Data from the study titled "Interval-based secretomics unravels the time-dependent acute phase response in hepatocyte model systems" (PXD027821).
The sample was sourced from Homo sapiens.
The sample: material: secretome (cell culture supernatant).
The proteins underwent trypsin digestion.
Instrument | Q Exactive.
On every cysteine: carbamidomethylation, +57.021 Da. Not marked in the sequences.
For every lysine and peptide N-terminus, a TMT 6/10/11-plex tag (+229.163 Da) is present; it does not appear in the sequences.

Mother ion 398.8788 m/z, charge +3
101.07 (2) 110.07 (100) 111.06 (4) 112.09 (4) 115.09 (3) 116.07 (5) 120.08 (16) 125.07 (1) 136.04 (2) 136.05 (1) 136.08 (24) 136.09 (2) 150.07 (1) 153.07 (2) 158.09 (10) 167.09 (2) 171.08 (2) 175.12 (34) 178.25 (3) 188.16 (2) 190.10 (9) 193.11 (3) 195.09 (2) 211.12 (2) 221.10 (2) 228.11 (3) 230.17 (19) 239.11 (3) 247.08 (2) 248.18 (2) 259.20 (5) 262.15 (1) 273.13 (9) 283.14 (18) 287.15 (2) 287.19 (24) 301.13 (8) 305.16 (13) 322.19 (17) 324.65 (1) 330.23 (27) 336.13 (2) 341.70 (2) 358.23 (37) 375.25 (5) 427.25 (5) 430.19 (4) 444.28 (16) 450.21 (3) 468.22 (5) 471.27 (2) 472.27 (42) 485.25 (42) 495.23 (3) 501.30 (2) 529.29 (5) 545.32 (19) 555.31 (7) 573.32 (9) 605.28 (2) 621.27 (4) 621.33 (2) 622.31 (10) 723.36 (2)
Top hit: GANTHYFR
ID confidence: secure
Mods: only the fixed ones | Formula: C51[13C]4H80N15[15N]O14 | Calculated monoisotopic mass: 1193.6144 Da | Mass error: +0.1 ppm | Bond coverage: 7 of 7 | Protein: Ubiquitin-like modifier-activating enzyme 7 (UBA7, P41226) | Position in protein: 197-204 | Neutral mass: 1193.615 Da
Annotated peaks: 110.07: imm(H); 472.27: b3; 485.25: y3; 358.23: b2; 175.12: y1; 330.23: a2; 136.08: imm(Y); 287.19: b1; 545.32: a4; 230.17: whole tag; 322.19: y2; 444.28: a3; 120.08: imm(F); 305.16: y2-17; 158.09: y1-17; 622.31: y4; 273.13: internal HY-28; 573.32: b4; 301.13: internal HY; 555.31: b4-18; 259.20: a1; 468.22: y3-17; 112.09: imm(R-17); 239.11: internal TH; 221.10: internal TH-18; 723.36: y5; 605.28: y4-17; 211.12: internal TH-28